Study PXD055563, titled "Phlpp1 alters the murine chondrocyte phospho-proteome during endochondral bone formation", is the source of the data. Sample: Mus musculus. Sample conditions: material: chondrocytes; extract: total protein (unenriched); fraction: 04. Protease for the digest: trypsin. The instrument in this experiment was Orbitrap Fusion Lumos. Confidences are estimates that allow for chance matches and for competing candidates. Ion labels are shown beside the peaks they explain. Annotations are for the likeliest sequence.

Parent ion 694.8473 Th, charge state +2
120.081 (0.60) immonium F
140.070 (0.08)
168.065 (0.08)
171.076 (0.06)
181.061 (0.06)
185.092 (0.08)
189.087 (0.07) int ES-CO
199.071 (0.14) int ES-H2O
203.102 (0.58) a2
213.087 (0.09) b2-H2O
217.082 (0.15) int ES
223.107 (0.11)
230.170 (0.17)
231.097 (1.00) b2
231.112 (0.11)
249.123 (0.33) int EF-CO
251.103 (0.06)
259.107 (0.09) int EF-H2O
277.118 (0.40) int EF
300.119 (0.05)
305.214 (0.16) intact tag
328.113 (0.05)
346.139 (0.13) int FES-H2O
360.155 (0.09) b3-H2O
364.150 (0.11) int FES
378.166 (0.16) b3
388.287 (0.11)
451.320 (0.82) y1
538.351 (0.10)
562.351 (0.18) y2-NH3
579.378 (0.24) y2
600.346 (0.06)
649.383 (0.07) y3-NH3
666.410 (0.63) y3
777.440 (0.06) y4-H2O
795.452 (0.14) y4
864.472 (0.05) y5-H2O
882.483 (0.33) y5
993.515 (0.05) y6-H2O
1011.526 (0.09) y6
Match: TEFESESQK(+304.21)
Match probability: 99%
Alternative assignments: n/a
Modifications: a TMTpro tag on K9
Chemical formula: C53[13C]7H94N12[15N]2O23
Monoisotopic mass: 1387.6792 Da
Bonds covered: 7 of 8
Protein match: Melanoma inhibitory activity protein 2 (Mia2, Q91ZV0)
Location: 964-972
Taxon: Mus musculus
Measured neutral mass: 1387.680 Da
Order not shown by the fragments: T1-E2